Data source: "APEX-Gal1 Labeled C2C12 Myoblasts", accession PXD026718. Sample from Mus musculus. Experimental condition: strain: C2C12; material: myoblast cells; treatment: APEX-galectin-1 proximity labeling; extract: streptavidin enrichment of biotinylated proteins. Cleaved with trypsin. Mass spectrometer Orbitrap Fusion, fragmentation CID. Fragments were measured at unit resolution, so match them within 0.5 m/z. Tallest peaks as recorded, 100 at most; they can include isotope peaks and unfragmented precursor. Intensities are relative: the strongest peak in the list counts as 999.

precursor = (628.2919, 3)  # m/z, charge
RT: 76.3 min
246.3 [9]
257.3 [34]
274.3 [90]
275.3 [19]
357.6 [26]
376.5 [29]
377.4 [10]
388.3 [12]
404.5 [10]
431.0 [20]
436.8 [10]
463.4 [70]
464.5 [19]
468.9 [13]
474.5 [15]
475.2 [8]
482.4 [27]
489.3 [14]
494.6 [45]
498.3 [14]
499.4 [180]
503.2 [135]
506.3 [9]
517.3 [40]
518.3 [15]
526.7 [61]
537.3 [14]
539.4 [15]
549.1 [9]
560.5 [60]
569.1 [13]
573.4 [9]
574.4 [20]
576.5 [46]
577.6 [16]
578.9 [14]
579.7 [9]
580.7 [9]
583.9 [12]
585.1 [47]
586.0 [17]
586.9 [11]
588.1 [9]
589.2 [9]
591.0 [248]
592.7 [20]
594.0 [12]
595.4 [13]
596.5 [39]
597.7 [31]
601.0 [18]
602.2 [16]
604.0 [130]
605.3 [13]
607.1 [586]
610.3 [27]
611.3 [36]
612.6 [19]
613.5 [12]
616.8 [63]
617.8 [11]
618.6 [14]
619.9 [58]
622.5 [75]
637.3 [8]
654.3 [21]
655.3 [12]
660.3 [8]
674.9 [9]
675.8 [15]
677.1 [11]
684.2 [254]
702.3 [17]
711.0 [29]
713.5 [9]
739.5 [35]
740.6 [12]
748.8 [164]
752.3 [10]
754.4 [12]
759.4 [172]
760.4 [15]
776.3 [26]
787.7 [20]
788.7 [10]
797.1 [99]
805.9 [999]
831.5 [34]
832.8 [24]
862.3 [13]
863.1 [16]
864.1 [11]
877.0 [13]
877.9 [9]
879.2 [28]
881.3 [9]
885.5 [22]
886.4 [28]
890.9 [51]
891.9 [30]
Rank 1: LC(+57.02)NEC(+57.02)SDGSFHLSK(+229.16)
Chance of being right: 0.99
Runners-up: none in contention
Modifications: carbamidomethylation on C2, carbamidomethylation on C5 and a TMT 6/10/11-plex tag on K14; Formula: C75[13C]4H124N21[15N]O27S2; Explained intensity: 52%; Cleavages seen: 9 of 13; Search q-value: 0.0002; Protein's organism: Mus musculus; Precursor neutral mass: 1881.854 Da
Labelled peaks: 376.5: y1, 463.4: y2, 576.5: y3, 560.5: y8 2+, 604.0: y9 2+, 684.2: y10 2+, 748.8: y11 2+, 805.9: y12 2+, 885.5: y13 2+, 591.0: y13 3+, 274.3: b2, 517.3: b4, 654.3: b11 2+, 711.0: b12 2+, 499.4: y11 3+ or b4-H2O, 503.2: y7 2+ or b9-H2O 2+, 377.4: y1 13C, 464.5: y2 13C, 518.3: b4 13C, 577.6: y3 13C